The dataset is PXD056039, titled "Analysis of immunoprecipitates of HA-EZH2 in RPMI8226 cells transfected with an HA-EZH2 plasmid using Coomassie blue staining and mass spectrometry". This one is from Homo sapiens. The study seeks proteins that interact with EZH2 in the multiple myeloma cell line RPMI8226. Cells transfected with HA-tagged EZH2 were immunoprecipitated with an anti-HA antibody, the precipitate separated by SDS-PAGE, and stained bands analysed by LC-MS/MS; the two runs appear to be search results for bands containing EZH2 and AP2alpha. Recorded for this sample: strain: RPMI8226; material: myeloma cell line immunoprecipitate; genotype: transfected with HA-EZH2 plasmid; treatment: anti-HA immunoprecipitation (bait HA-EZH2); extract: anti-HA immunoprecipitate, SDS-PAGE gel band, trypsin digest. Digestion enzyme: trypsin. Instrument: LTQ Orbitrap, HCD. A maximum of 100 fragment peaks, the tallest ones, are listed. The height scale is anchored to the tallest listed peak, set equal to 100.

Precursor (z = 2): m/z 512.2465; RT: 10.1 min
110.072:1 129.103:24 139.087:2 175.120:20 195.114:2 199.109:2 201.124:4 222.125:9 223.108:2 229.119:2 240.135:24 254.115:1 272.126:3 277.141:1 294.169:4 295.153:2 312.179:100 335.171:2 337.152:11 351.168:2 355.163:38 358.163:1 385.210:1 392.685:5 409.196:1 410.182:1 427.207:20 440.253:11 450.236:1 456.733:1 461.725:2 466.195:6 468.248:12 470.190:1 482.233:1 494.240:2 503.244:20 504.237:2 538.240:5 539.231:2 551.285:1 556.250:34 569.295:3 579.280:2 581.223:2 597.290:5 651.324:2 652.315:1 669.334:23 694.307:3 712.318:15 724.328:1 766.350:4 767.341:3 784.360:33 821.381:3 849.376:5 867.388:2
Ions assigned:
mz,ion
175.12,y1
312.18,y2
427.21,y3
556.25,y4
669.33,y5
335.17,y5++
784.36,y6
392.69,y6++
456.73,y7++
240.14,b2
355.16,b3
468.25,b4
597.29,b5
712.32,b6
849.38,b7
294.17,y2-H2O
295.15,y2-NH3
409.20,y3-H2O
410.18,y3-NH3
538.24,y4-H2O
651.32,y5-H2O
766.35,y6-H2O
767.34,y6-NH3
222.13,b2-H2O
223.11,b2-NH3
337.15,b3-H2O
450.24,b4-H2O
579.28,b5-H2O
694.31,b6-H2O
440.25,a4
569.30,a5
821.38,a7
503.24,precursor-H2O++
201.12,int(DL-CO)
229.12,int(DL)
358.16,int(DLE)
110.07,imm H
Sequence: [Gln->pyro-Glu]-QKDLEDHR (prob. 0.99)
Modified residues: cyclisation to pyroglutamate on the N-terminus | Theoretical neutral mass: 1022.4781 Da | Mass error: +0.3 ppm | Intensity explained: 88% | Bond coverage: 7 of 7 | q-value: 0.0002 | Protein: Histone-lysine N-methyltransferase EZH2 (EZH2, Q15910) | Species: Homo sapiens | Measured neutral mass: 1022.478 Da | Residues whose order the peaks leave open: none